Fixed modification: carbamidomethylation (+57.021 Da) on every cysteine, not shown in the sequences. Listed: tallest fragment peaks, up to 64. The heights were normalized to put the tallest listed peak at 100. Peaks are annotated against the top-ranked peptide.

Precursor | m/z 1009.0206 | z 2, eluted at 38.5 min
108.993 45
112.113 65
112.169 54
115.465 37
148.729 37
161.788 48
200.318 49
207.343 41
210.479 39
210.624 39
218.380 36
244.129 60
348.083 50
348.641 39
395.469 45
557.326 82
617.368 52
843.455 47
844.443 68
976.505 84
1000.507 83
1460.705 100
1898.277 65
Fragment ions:
617.368,y5
1460.705,y14
844.443,y16++
557.326,b5
843.455,b8
1000.507,p-NH3++
Best match: TLDKVTGQAENAGDKVQSR (0.60)
Measured neutral mass: 2016.027 Da

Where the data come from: Sample origin: Marchantia polymorpha. Sample details: run type: fraction series; material: thallus with rhizoids; pooled conditions: Tak-1, Tak-2, Mpfer-1, Mpmri-1; extract: strong cation exchange fractionation; fraction: SCX fraction 8. Proteolysis was carried out with trypsin. MS/MS on Q Exactive Plus, fragmentation by HCD.